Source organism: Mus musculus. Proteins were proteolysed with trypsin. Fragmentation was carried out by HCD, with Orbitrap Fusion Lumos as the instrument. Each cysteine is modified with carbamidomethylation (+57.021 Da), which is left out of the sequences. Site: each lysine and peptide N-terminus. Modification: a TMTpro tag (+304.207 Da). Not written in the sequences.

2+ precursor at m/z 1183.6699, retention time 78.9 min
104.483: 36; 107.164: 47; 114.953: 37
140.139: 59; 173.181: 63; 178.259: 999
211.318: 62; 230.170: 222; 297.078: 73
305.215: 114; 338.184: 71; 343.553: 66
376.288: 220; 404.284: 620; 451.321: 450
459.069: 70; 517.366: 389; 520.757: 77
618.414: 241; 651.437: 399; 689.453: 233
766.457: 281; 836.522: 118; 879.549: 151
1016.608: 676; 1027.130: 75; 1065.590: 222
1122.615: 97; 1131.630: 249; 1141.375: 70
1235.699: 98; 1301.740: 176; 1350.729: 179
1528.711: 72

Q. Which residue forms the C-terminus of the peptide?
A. K = lysine.

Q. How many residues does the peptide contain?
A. A total of 16 residues.

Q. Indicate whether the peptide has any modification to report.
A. Yes, modified as follows: deamidation on N10.

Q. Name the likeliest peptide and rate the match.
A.
1. VITAFNDGLN(+0.98)HLDSLK, 99%

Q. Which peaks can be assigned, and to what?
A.
tag ion 305.22
a1 376.29
b1 404.28
y1 451.32
b2 517.37
b3 618.41
y3 651.44
b4 689.45
y4 766.46
b5 836.52
y5 879.55
y6 1016.61
b7 1065.59
b8 1122.62
y7 1131.63
b9 1235.70
y9 1301.74
b10 1350.73